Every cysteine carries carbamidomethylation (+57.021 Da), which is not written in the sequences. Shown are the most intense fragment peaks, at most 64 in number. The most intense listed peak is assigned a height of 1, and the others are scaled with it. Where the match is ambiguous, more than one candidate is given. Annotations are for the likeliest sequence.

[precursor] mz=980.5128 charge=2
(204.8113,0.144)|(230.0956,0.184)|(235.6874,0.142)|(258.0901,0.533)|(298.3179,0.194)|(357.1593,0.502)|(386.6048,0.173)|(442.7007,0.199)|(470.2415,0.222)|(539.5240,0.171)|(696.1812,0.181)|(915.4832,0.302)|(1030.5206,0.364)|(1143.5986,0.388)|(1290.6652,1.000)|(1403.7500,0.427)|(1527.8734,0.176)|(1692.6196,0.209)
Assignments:
915.4832: y9
1030.5206: y10 +D
1143.5986: y11 +L
1290.6652: y12 +F
1403.7500: y13 +I
230.0956: int(PC-CO)
258.0901: int(PC)
357.1593: int(PCV)
470.2415: int(PCVI)
Candidates, best first:
#1 LSPCVIFLDEADALLGAR, probability 0.90
Modified residues: only the fixed ones; Elemental formula: C87H142N22O27S; Monoisotopic mass: 1959.0135 Da; Precursor mass error: -1.3 ppm; Protein's organism: Chaetomium thermophilum; Observed mass: 1959.011 Da; Stretches of unproven order: L1-V5, E10-R18

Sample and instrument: The material is from Thermochaetoides thermophila. Sample details: material: purified mitochondrial complex I. The digest was prepared with trypsin. The mass spectrometer used was Orbitrap Fusion Lumos, with HCD as the fragmentation method.